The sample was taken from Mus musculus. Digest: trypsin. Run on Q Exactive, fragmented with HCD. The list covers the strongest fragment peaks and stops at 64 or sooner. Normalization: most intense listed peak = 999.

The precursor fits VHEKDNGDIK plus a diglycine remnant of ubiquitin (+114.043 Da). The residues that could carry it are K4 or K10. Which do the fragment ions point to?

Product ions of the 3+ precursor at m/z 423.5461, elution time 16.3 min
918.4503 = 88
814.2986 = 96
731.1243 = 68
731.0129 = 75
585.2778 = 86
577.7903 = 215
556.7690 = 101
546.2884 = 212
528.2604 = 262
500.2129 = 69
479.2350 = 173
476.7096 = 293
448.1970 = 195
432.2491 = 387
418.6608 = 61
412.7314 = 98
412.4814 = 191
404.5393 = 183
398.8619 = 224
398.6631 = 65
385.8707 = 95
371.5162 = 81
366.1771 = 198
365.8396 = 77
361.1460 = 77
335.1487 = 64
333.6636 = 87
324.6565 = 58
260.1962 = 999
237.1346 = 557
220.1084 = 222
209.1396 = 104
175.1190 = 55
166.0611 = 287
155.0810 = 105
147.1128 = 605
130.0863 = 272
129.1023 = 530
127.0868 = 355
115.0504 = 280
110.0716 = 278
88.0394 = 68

K4 carries the modification: VHEK[+114.0429]DNGDIK. K4 fits y_1 at 147.1128, y_2 at 260.1962 and y_4 at 432.2491; the alternative, K10, fails to.

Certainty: very high
Ions assigned: 147.1128 (y_1) | 260.1962 (y_2) | 432.2491 (y_4) | 546.2884 (y_5) | 585.2778 (y_9(2+)) | 237.1346 (b_2) | 366.1771 (b_3) | 129.1023 (y_1-H2O) | 130.0863 (y_1-NH3) | 209.1396 (a_2) | 88.0394 (D immonium) | 110.0716 (H immonium)